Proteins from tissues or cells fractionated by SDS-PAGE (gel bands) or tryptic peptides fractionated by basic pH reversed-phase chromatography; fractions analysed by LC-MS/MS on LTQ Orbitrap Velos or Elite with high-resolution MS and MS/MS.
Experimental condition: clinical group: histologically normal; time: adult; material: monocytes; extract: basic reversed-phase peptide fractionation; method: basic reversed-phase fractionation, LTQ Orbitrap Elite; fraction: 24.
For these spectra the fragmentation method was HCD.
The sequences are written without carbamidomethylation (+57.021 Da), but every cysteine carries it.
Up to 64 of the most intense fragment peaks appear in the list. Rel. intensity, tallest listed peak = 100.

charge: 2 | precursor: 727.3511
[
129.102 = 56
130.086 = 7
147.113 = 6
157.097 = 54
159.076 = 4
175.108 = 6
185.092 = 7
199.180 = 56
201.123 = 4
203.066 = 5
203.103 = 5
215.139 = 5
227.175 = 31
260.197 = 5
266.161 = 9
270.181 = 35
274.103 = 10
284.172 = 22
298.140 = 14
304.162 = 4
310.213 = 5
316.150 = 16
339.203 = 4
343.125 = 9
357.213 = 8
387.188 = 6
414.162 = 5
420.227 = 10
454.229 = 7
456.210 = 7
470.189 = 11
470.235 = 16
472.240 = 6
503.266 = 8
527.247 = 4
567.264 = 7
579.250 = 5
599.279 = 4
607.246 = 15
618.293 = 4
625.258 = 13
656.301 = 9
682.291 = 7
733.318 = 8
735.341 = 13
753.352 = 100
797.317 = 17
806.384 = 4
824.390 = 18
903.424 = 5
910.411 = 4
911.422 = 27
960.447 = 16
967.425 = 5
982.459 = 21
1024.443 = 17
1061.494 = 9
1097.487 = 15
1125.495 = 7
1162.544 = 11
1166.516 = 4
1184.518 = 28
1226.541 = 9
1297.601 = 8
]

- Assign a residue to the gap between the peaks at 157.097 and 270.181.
  Here the gap is 113.084, a match for leucine or isoleucine (L/I) with its residue mass of 113.084.

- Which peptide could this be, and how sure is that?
  (+43.01)-ILSDASAPGEGEHK (confident, 99%)

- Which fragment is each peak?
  {"a1": 129.10, "y1-NH3": 130.09, "y1": 147.11, "b1": 157.10, "internal-AS": 159.08, "internal-LS": 201.12, "internal-SD": 203.07, "y2-H2O": 266.16, "b2": 270.18, "internal-SDA": 274.10, "y2": 284.17, "internal-LSD-H2O": 298.14, "internal-LSD": 316.15, "b3-H2O": 339.20, "b3": 357.21, "internal-LSDA": 387.19, "b4-H2O": 454.23, "y9++": 456.21, "internal-PGEGE": 470.19, "y4": 470.24, "b4": 472.24, "y5": 599.28, "internal-PGEGEH": 607.25, "y6": 656.30, "y7-H2O": 735.34, "y7": 753.35, "y8-H2O": 806.38, "y8": 824.39, "y9": 911.42, "y10": 982.46, "y11": 1097.49, "y12-H2O": 1166.52, "y12": 1184.52, "y13": 1297.60}
Likely co-fragmented peptide: ILTTGGIDDM(+15.99)CLK (2+), giving b2 227.18, y2 260.20, y3 420.23, y4 567.26, y5 682.29, y6 797.32, y8 967.43, y9 1024.44, y10 1125.50, y11 1226.54